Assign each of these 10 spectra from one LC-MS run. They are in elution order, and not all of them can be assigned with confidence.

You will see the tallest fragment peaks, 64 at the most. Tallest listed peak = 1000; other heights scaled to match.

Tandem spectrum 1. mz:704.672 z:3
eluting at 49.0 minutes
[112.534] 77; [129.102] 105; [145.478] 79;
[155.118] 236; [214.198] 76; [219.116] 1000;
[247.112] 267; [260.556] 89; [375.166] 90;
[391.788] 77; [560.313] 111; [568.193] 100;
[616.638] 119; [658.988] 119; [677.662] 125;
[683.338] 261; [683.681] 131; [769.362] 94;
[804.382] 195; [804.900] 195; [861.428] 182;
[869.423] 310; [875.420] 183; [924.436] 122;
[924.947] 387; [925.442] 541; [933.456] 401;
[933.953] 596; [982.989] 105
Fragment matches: {"y_4": 560.313, "y_6": 804.382, "y_7": 875.420, "y_12²⁺": 804.900, "y_13²⁺": 869.423, "y_14²⁺": 933.456, "y_15²⁺": 982.989, "b_2": 247.112, "b_3": 375.166, "y_14-H2O²⁺": 924.436, "y_14-NH3²⁺": 924.947, "a_2": 219.116, "precursor-CH4SO³⁺": 683.338, "y_14-NH3²⁺ M+1": 925.442, "y_14²⁺ M+1": 933.953}
Hits:
* M(ox)VQEAEKYK(gg)AEDEKQR	0.55
* M(ox)VQEAEK(gg)YKAEDEKQR	0.30
Taxon: Homo sapiens

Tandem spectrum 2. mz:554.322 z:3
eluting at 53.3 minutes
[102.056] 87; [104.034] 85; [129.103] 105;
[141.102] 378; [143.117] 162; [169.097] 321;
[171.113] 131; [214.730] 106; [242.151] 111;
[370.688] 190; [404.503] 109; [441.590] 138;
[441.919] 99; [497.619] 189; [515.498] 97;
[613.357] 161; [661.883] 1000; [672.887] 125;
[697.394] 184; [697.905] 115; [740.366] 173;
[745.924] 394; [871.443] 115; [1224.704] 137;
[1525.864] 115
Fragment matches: {"y_11²⁺": 613.357, "y_12²⁺": 661.883, "y_13²⁺": 697.394, "y_14²⁺": 745.924, "y_14³⁺": 497.619, "b_2": 171.113, "y_1-H2O": 129.103, "a_2": 143.117, "int(AP-CO)": 141.102, "int(AP)": 169.097}
Hits:
* VAPAPARPSGPSK(gg)ALK	0.80
* VAPAPARPSGPSKALK(gg)	0.10
Taxon: Homo sapiens

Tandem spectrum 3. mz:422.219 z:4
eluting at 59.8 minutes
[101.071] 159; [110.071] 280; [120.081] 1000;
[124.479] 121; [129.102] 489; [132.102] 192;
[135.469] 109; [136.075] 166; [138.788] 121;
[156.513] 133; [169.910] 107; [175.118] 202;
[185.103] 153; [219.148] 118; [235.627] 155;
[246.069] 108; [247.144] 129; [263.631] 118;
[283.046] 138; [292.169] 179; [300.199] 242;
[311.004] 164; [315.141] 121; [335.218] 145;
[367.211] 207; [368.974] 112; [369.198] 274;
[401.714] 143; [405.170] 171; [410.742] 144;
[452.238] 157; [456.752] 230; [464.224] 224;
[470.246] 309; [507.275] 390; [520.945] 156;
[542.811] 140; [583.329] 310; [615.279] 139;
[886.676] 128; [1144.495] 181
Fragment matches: {"y_1": 175.118, "y_3": 369.198, "y_3²⁺": 185.103, "y_4": 470.246, "y_4²⁺": 235.627, "y_5": 583.329, "y_5²⁺": 292.169, "y_7³⁺": 247.144, "y_4-H2O": 452.238, "b_3-H2O": 315.141, "a_1": 101.071, "immonium H": 110.071, "immonium F": 120.081}
Hits:
* QGFPM(ox)K(gg)QGVLTHGR	0.90
Theoretical neutral mass: 1684.8468 Da
Share of listed intensity explained: 41%
Taxon: Homo sapiens
Order not shown by the fragments: Q1-Q7, G8-V9, H12-G13

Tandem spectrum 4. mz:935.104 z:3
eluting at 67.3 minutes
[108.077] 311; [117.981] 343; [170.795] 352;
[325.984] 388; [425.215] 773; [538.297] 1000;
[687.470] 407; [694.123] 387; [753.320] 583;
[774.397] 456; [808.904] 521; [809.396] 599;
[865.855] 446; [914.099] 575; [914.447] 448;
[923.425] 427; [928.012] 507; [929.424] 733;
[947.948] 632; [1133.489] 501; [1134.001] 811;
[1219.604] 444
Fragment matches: {"y_6": 753.320, "b_4": 425.215, "b_5": 538.297, "b_14²⁺": 808.904, "b_16²⁺": 947.948, "precursor-NH3³⁺": 929.424}
Hits:
* SLSHLPLHSSK(gg)EDAYDGVTSENM(ox)R	0.60

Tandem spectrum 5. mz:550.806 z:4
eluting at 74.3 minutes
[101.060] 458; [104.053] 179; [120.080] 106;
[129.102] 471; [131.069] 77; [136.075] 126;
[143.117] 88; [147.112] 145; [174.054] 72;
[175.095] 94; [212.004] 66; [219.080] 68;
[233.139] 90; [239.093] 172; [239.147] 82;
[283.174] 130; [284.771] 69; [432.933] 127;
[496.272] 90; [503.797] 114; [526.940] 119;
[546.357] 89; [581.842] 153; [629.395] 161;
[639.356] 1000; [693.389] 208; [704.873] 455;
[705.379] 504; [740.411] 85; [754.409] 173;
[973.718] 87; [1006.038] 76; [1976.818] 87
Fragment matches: {"y_1": 147.112, "y_5": 546.357, "y_6": 693.389, "b_10²⁺": 503.797, "b_12²⁺": 581.842, "b_13²⁺": 639.356, "b_14²⁺": 704.873, "b_15²⁺": 754.409, "y_1-H2O": 129.102, "y_6-CH4SO": 629.395, "int(M(ox)A)": 219.080, "immonium M": 104.053, "b_14²⁺ M+1": 705.379}
Hits:
* GRLNRLPAAGVGDMVM(ox)ATVKK	0.90
Theoretical neutral mass: 2199.1980 Da
Share of listed intensity explained: 62%
Taxon: Homo sapiens
Order not shown by the fragments: G1-G10, V11-G12, A17-K20

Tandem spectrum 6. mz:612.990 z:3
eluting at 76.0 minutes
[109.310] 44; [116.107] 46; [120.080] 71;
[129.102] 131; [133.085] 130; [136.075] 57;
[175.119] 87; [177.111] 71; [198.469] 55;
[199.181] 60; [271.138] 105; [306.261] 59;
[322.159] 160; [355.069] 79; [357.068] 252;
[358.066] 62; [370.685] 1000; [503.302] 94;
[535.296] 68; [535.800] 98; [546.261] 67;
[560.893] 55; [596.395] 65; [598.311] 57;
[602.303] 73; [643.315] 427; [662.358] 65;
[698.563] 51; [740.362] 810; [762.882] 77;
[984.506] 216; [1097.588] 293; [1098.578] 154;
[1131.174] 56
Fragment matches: {"y_1": 175.119, "y_4": 546.261, "y_5": 643.315, "y_5²⁺": 322.159, "y_6": 740.362, "y_6²⁺": 370.685, "y_12²⁺": 762.882, "b_8": 984.506, "b_9": 1097.588}
Hits:
* AKIQDK(gg)EGIPPDQQR	0.65
* AK(gg)IQDKEGIPPDQQR	0.25

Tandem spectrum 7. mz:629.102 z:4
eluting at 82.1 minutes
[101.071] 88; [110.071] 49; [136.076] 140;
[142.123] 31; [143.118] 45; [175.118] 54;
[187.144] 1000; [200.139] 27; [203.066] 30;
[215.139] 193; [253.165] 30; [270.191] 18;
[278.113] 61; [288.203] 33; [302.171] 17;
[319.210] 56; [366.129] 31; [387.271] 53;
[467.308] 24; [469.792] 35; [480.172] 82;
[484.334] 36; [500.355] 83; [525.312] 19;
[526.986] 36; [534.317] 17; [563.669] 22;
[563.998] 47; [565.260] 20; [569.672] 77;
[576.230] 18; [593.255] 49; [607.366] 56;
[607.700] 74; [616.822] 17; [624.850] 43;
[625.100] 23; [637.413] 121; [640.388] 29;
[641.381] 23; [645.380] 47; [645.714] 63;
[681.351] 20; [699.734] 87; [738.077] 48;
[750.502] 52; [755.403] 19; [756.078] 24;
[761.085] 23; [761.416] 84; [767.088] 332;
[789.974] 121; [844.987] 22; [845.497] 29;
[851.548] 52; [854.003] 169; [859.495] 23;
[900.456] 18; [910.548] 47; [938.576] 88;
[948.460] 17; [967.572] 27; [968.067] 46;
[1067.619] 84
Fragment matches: {"y_1": 175.118, "y_2": 288.203, "y_12²⁺": 789.974, "y_12³⁺": 526.986, "y_13²⁺": 854.003, "y_13³⁺": 569.672, "y_14²⁺": 910.548, "y_14³⁺": 607.366, "y_15²⁺": 967.572, "y_15³⁺": 645.380, "y_16³⁺": 699.734, "y_17³⁺": 738.077, "y_18³⁺": 767.088, "b_2": 215.139, "b_3": 302.171, "y_2-H2O": 270.191, "y_13-NH3²⁺": 845.497, "a_2": 187.144, "precursor-NH3⁴⁺": 624.850, "int(SD)": 203.066, "int(YN)": 278.113, "int(SDY)": 366.129, "int(SDYN)": 480.172, "immonium Q": 101.071, "immonium H": 110.071, "immonium Y": 136.076, "y_14³⁺ M+1": 607.700, "precursor-NH3⁴⁺ M+1": 625.100, "y_15³⁺ M+1": 645.714, "y_15²⁺ M+1": 968.067}
Hits:
* TLSDYNIQK(gg)ESTLHLVLRLR	0.90
Theoretical neutral mass: 2512.3762 Da
Share of listed intensity explained: 70%
Order not shown by the fragments: T1-L2, K9-R18

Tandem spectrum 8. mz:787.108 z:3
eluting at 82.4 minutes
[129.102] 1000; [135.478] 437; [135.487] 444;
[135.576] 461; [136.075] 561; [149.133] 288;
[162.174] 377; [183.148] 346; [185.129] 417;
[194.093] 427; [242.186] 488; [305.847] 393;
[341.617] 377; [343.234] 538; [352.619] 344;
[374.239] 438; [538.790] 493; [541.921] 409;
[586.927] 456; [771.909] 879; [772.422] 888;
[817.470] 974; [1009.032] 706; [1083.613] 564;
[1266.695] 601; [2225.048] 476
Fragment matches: {"y_4": 374.239, "y_9²⁺": 538.790, "y_14²⁺": 771.909, "y_18²⁺": 1009.032, "b_2": 242.186, "b_3": 343.234, "b_7": 817.470, "y_1-H2O": 129.102, "y_10-CH4SO": 1083.613, "b_12-NH3": 1266.695, "int(LA)": 185.129, "immonium Y": 136.075}
Hits:
* KLTPITYPQGLAM(ox)AK(gg)EIGAVK	0.85
Theoretical neutral mass: 2358.2981 Da
Share of listed intensity explained: 56%
Taxon: Homo sapiens
Order not shown by the fragments: K1-L2, P4-Y7, P8-A12, M13-I17, G18-K21

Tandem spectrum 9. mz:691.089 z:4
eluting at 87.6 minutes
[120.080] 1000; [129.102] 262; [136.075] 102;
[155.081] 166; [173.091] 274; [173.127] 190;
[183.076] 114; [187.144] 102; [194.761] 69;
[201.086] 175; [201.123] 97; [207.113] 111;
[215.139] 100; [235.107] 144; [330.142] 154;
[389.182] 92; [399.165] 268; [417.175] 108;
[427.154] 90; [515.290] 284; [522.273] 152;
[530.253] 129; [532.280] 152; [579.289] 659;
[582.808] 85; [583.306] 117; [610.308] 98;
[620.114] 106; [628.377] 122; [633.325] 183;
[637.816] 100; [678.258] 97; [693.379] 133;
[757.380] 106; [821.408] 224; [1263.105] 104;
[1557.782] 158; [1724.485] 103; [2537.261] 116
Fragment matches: {"y_4": 522.273, "y_5": 579.289, "y_7": 821.408, "y_8²⁺": 532.280, "y_9²⁺": 582.808, "y_10²⁺": 633.325, "b_2": 201.086, "y_5-CH4SO": 515.290, "y_6-CH4SO": 628.377, "b_2-H2O": 183.076, "b_3-H2O": 330.142, "b_4-H2O": 417.175, "b_5-H2O": 530.253, "a_2": 173.091, "int(SL-CO)": 173.127, "int(TI-CO)": 187.144, "int(SL)": 201.123, "int(FS-CO)": 207.113, "int(TI)": 215.139, "int(FS)": 235.107, "immonium F": 120.080, "y_9²⁺ M+1": 583.306}
Hits:
* EAFSLFDKDGDGTITTK(gg)ELGTVM(ox)R	0.90
Theoretical neutral mass: 2760.3276 Da
Share of listed intensity explained: 68%
Taxon: Homo sapiens
Order not shown by the fragments: E1-A2, F3-I14, E18-L19, T21-R24

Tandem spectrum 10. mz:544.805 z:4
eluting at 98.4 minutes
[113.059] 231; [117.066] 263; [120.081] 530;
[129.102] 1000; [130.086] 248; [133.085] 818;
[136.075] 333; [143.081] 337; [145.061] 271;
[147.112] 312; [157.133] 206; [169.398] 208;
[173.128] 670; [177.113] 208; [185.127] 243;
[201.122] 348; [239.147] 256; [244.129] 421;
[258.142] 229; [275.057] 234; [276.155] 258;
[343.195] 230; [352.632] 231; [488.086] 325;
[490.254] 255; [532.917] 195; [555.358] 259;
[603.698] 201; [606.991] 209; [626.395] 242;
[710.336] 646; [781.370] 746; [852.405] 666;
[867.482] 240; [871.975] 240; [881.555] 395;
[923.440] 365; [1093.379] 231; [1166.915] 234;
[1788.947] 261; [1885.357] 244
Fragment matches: {"y_1": 147.112, "y_2": 276.155, "y_4": 490.254, "y_6": 710.336, "y_7": 781.370, "y_8": 852.405, "y_9": 923.440, "b_2": 145.061, "b_3": 244.129, "y_1-H2O": 129.102, "y_1-NH3": 130.086, "y_2-H2O": 258.142, "a_2": 117.066, "int(SLAA)": 343.195, "int(ALKK(gg))": 555.358, "immonium Y": 136.075}
Hits:
* SGVSLAALKK(gg)ALAAAGYDVEK	0.45
* SGVSLAALK(gg)KALAAAGYDVEK	0.45

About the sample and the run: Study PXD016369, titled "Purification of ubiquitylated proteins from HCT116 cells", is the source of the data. The sample was prepared from Homo sapiens. The study asks which proteins become ubiquitylated when human colon carcinoma cells are exposed to hyperosmotic stress. HCT116 cells were treated with 0.2 M sucrose for 0, 15 or 30 min in two biological replicate experiments, and di-Gly (ubiquitin remnant) peptides were profiled label-free. Urea lysis with bortezomib; ubiquitylated proteins captured with biotinylated TR-TUBE and streptavidin beads, trypsin digestion, K-ε-GG antibody enrichment of di-Gly peptides, SDB/GC desalting; label-free LC-MS/MS on Q Exactive. Sample conditions: strain: HCT116; material: cells; health: colon carcinoma; treatment: untreated; dose: 0 M; time: 0 min; extract: di-Gly peptide enrichment of TUBE-captured ubiquitylated proteins. Proteins were subjected to digestion with trypsin. MS/MS acquired on Q Exactive.